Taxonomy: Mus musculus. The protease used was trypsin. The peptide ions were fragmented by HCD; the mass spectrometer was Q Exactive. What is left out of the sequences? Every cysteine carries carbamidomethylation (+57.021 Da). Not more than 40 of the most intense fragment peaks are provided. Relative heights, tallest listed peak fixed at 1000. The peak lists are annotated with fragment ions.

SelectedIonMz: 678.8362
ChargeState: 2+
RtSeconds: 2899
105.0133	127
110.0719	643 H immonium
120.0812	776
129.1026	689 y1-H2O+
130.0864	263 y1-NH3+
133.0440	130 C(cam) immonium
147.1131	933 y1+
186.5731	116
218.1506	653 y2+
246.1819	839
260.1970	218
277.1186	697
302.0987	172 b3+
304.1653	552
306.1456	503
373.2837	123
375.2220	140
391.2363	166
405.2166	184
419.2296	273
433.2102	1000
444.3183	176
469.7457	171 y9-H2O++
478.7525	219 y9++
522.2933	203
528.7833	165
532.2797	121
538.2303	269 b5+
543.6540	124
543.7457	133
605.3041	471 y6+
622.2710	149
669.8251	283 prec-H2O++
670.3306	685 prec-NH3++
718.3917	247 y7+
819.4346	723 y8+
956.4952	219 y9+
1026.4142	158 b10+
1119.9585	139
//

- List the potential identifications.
  * EGDVHTLGCGIAK - 99%

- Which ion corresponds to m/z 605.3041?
  At m/z 605.3041: y6+, corresponding to the last 6 residues (GCGIAK), charge 1+.

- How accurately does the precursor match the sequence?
  Theory gives m/z 678.8325; the error is then +5.5 ppm.

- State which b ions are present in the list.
  b3, b5 and b10.